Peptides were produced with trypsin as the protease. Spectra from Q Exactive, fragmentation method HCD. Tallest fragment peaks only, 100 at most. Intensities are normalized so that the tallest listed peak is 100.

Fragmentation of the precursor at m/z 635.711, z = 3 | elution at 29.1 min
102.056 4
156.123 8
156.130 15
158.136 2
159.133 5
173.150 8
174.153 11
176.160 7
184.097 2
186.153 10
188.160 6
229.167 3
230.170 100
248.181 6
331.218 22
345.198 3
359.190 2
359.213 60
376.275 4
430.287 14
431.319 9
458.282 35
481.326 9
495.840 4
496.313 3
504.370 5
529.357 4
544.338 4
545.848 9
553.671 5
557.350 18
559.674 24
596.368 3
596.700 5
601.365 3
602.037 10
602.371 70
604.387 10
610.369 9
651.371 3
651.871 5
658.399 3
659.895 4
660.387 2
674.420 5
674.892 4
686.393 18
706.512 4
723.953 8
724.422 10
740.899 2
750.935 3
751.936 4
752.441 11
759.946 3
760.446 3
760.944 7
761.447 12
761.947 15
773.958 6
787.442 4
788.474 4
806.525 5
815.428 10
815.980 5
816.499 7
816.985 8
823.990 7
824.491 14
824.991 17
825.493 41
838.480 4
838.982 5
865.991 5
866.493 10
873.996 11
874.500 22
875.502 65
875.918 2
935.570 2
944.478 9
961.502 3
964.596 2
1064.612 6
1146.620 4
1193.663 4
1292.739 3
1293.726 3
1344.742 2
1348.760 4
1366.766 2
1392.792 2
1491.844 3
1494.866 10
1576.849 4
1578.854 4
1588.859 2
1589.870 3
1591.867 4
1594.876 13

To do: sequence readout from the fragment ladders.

The neutral mass of the precursor (m/z 635.711, 3+) is 1904.111 Da.

b fragments, read from the N-terminus, starting with one proton (1.007):
b1 359.213: +358.206 = E with the terminal +229.16
b2 458.282: +99.069 = V
b3 557.350: +99.068 = V
b4 686.393: +129.043 = E
b5 815.428: +129.035 = E
b6 944.478: +129.050 = E
Mass difference, last b ion to MH+ minus H2O: 942.63 = residues not identified by this step

These singly charged ions give only part of the sequence: [TMT6plex]-EVVEEE[942.63].

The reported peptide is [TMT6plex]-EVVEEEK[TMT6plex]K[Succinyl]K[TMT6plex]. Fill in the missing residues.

- K[TMT6plex]K[Succinyl]K[TMT6plex]: calculated 942.627, observed 942.63
Peptide mass: 1904.107 Da (calculated).

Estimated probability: 90%
Marked peaks:
* 102.056 = imm. E
* 230.170 = tag ion
* 331.218 = a1
* 359.213 = b1
* 376.275 = y1
* 430.287 = a2
* 458.282 = b2
* 481.326 = y3++
* 529.357 = a3
* 545.848 = y4++
* 557.350 = b3
* 601.365 = y5-H2O++
* 604.387 = y2
* 610.369 = y5++
* 651.371 = b7++
* 651.871 = b7++ isotope
* 658.399 = a4
* 674.892 = y6++
* 686.393 = b4
* 724.422 = y7++
* 773.958 = y8++
* 787.442 = a5
* 815.428 = b5
* 944.478 = b6